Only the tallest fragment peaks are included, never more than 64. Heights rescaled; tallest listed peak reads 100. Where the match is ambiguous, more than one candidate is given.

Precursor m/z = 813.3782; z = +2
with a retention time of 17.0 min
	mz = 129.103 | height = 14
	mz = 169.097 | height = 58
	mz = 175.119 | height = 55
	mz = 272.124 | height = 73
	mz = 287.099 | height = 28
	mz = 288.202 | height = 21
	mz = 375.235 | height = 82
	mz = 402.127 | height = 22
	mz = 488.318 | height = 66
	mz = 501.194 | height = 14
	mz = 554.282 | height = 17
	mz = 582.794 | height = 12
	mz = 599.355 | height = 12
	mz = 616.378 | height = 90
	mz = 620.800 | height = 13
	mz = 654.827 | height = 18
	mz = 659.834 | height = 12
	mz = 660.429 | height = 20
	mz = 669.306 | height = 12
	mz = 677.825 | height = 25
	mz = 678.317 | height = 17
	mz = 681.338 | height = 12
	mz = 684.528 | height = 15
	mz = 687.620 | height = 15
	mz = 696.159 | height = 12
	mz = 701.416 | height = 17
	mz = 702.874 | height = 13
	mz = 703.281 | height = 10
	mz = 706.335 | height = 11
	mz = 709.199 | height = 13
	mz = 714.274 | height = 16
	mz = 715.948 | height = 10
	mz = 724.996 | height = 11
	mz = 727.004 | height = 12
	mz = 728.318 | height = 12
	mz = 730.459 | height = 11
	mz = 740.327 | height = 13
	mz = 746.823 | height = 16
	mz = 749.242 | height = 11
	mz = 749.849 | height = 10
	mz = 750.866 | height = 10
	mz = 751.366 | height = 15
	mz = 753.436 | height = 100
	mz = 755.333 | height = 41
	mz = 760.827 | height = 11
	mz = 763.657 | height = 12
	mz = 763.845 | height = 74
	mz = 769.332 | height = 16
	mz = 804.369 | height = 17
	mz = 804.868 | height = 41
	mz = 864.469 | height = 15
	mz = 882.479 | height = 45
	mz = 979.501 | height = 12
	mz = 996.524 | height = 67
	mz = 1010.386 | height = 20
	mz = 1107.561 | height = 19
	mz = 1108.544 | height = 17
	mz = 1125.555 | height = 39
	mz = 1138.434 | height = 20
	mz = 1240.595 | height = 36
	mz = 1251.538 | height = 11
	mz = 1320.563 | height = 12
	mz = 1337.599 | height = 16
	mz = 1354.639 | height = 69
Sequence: VD(+57.02)NDENEHQLSLR
Reliability: 0.55
Runners-up: (+57.02)-VDNDENEHQLSLR, probability 0.30
Too few site-determining ions to place the modification firmly.
Source protein: Nucleophosmin (NPM1, P06748)
Position in protein: 33-45
Peak annotations, taking the likeliest candidate: 753.436 [y6]; 616.378 [y5]; 375.235 [y3]; 763.845 [y12^2]; 272.124 [b2]; 1354.639 [y11]; 996.524 [y8]; 488.318 [y4]; 175.119 [y1]; 882.479 [y7]; 755.333 [y12-17^2]; 804.868 [precursor-17^2]; 1125.555 [y9]; 1240.595 [y10]; 287.099 [D(+57.02)N internal]; 677.825 [y11^2]; 402.127 [D(+57.02)ND internal]; 288.202 [y2]; 1138.434 [b9]; 1010.386 [b8]; 1107.561 [y9-18]; 804.369 [precursor-18^2]; 1108.544 [y9-17]; 554.282 [y9-18^2]; 1337.599 [y11-17]; 864.469 [y7-18]; 501.194 [b4]; 620.800 [y10^2]; 669.306 [y11-17^2]; 599.355 [y5-17]; 979.501 [y8-17]; 1251.538 [b10]

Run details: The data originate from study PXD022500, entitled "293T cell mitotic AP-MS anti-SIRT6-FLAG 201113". Sampled organism(s): Homo sapiens. Conditions of this sample: strain: HEK293T; material: cells; treatment: paclitaxel (mitotic arrest); time: mitosis; medium: DMEM with 10% fetal bovine serum; extract: anti-FLAG immunoprecipitation, in-gel digest. Proteolysis was carried out with trypsin. Spectra were acquired by HCD fragmentation; the instrument was Q Exactive HF.